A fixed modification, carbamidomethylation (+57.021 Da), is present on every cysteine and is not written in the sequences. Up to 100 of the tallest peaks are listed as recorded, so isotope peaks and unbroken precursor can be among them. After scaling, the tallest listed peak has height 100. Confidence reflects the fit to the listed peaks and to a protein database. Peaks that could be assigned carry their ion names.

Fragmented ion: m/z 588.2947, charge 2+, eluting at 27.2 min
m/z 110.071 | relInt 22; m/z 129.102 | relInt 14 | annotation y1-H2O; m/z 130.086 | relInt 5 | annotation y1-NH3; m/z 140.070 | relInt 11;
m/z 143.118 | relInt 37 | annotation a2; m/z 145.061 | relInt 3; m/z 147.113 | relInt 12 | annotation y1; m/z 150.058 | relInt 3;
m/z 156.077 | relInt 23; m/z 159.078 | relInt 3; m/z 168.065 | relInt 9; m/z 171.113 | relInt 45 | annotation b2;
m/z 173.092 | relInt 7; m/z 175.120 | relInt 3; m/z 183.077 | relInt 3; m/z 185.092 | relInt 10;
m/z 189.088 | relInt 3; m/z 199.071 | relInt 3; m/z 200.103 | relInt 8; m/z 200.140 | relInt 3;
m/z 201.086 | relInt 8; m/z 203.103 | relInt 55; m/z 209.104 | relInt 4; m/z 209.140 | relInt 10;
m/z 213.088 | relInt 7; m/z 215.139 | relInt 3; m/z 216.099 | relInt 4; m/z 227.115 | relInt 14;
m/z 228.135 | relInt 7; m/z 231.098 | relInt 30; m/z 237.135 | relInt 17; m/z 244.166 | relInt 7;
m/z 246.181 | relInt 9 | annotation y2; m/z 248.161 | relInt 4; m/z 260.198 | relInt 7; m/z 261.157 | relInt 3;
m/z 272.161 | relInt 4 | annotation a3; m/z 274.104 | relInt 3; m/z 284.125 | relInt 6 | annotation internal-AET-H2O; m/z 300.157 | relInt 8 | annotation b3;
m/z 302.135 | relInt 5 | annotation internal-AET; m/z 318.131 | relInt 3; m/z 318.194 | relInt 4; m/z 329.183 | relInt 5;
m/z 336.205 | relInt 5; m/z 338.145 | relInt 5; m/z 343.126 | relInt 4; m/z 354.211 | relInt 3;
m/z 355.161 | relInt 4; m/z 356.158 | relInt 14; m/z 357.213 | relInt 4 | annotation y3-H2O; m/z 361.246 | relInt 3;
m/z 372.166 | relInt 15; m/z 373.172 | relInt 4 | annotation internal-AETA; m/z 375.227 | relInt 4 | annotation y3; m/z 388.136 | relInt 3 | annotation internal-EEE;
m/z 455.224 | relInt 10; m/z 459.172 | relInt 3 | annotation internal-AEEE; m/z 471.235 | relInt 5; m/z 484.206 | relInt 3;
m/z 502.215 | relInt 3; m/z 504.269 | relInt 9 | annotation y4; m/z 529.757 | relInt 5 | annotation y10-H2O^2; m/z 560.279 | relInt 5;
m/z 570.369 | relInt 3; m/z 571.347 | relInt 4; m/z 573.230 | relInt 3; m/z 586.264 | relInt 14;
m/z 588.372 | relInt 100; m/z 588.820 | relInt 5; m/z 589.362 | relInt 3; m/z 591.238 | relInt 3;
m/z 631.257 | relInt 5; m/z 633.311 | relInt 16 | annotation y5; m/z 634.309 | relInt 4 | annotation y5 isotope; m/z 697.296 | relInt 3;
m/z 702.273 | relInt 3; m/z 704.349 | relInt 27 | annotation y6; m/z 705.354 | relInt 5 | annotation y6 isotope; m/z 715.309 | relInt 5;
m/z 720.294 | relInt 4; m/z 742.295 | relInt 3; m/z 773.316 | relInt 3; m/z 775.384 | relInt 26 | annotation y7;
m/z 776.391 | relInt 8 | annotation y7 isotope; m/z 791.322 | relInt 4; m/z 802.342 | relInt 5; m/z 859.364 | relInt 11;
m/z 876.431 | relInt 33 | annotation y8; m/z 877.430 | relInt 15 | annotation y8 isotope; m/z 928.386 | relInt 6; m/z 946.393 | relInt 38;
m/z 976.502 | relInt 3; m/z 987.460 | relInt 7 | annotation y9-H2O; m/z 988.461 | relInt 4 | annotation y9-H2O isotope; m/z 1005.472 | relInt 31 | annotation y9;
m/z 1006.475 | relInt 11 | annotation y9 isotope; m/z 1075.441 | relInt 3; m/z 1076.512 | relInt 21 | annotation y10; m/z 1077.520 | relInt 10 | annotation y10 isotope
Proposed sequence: VAETAAEEEVK
Probability: 0.99
Mods: none
Monoisotopic mass: 1174.5717 Da
Precursor mass error: +2.6 ppm
Share of listed intensity explained: 39%
Backbone bonds with an ion: 10 of 10
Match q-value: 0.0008
Protein: ATP-binding cassette sub-family E member 1 isoform X1 (abce1, A0AC58IJC2)
Organism: Danio rerio
Order not shown by the fragments: none

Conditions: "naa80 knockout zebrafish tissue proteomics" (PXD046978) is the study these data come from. Organism: Danio rerio. Recorded for this sample: material: gut; genotype: wild type. Enzyme: trypsin. Instrument and fragmentation method: Orbitrap Exploris 480, HCD.